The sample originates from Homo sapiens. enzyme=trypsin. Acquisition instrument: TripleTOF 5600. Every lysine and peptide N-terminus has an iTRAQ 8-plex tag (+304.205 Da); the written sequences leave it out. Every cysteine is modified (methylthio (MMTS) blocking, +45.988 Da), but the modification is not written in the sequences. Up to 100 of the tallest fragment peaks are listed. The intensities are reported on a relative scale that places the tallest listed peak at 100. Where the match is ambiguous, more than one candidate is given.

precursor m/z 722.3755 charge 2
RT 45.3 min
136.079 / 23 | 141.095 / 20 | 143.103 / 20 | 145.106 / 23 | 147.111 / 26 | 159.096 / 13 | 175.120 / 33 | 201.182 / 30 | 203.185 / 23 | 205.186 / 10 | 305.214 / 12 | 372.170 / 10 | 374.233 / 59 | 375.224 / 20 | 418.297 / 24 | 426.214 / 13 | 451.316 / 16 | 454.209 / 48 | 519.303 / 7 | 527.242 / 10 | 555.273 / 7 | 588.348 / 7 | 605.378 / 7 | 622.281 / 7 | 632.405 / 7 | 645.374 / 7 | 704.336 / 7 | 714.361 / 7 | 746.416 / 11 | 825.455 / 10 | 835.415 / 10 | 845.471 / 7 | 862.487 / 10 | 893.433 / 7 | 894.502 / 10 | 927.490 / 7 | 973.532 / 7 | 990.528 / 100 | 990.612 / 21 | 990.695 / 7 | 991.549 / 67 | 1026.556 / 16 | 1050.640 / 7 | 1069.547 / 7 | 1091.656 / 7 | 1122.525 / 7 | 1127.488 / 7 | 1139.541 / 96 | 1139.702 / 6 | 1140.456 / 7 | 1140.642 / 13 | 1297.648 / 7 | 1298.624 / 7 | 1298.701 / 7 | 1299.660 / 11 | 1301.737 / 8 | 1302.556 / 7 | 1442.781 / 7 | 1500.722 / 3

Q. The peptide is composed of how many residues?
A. Its length is 10 residues.

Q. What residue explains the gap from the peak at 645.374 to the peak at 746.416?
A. gap=101.042; residue=threonine (T); residue mass=101.048

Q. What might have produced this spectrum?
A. CPFTGNVSIR - very strong, 98%

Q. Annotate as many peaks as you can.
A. 175.12 [y1] | 588.35 [y5] | 645.37 [y6] | 746.42 [y7] | 990.53 [y9] | 454.21 [b1] | 426.21 [a1] | 305.21 [tag ion]